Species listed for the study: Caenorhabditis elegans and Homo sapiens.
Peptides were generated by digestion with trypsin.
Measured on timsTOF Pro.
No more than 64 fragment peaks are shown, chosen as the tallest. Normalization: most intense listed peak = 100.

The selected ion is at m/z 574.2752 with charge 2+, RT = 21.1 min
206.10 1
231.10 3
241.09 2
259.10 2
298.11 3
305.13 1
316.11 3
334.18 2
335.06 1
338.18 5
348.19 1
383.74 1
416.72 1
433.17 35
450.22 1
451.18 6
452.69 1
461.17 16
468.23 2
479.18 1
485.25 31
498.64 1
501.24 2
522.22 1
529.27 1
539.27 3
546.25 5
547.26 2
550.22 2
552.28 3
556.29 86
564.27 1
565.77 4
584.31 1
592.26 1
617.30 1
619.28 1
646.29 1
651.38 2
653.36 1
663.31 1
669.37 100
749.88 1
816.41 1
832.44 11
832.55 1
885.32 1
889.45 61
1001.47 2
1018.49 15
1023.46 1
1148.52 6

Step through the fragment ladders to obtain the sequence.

The precursor, m/z 574.2752 with charge state 2+, has neutral mass 1146.536 Da.

From the C-terminus, the y series, with water plus one proton (19.018) as its origin:
y2 338.18: +319.16 = a gap, perhaps R + Y
y3 485.25: +147.07 = F
y4 556.29: +71.04 = A
y5 669.37: +113.08 = L/I
y6 832.44: +163.07 = Y
y7 889.45: +57.01 = G
y8 1018.49: +129.04 = E
Spacing between the final y ion and MH+: 129.05 = E

We read the b series from the N-terminus, starting from a proton (1.007):
b2 259.10: +258.09 = maybe E + E
b3 316.11: +57.01 = G
b4 479.18: +163.07 = Y
b5 592.26: +113.08 = L/I

What the steps support is EEGYLAF[319.16 Da]; they leave the rest open. L = Leu or Ile.

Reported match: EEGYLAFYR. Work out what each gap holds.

319.16 Da is YR, whose residues add up to 319.164.
Whole peptide: calculated 1146.535 Da, measured 1146.536.

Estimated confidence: confident
Peak assignments: y5 = 669.37, y4 = 556.29, y7 = 889.45, y3 = 485.25, b4-H2O = 461.17, y8 = 1018.49, y6 = 832.44, a4 = 451.18, y2 = 338.18, b3 = 316.11, b3-H2O = 298.11, y4-NH3 = 539.27, a2 = 231.10, y8-NH3++ = 501.24, b2 = 259.10, b2-H2O = 241.09, internal-GYL = 334.18, y3-NH3 = 468.23, y8-NH3 = 1001.47, internal-YLA = 348.19, b5 = 592.26, b4 = 479.18, y6++ = 416.72